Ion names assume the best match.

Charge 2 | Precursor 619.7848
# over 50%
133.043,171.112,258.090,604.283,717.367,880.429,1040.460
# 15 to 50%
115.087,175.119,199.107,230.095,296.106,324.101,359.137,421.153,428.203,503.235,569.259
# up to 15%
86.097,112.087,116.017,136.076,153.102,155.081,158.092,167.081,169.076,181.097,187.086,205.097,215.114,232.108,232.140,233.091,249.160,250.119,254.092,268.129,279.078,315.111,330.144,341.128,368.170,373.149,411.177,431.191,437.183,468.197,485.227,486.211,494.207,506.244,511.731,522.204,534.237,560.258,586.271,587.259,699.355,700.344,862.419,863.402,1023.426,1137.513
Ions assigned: no ion series assigned
Call: no reliable match

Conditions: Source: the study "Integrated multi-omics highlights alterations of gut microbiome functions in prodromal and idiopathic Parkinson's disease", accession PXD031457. Sample details: organism: human gut metagenome; material: feces. Proteolysis: trypsin. Which instrument? Q Exactive HF.